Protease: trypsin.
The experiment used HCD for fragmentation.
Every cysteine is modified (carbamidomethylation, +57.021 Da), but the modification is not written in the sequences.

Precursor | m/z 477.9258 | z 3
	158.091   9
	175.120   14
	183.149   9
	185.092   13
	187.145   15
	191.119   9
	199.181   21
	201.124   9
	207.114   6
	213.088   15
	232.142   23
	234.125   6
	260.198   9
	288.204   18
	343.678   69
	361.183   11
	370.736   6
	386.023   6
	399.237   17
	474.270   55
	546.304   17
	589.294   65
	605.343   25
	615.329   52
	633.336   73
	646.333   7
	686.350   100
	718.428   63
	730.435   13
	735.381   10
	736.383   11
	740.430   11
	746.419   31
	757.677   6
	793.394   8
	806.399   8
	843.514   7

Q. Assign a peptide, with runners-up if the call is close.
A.
1. RIEFSLPDLEGR: very high

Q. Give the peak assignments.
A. y1-NH3 (158.091); y1 (175.120); int PD-CO (185.092); b3-H2O^2 (191.119); int SL (201.124); int PD (213.088); y2 (232.142); y6^2 (343.678); y3 (361.183); b3 (399.237); y4 (474.270); b4 (546.304); y5 (589.294); a5 (605.343); b5-H2O (615.329); b5 (633.336); y6 (686.350); a6 (718.428); b6 (746.419)

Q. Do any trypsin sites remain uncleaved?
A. The chain stayed uncut after R1, which makes 1.

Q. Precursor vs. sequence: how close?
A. The calculated m/z comes out at 477.9245, for an error of +2.6 ppm.

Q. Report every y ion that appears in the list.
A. y1, y2, y3, y4, y5 and y6.

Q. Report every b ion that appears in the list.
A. b3, b4, b5 and b6.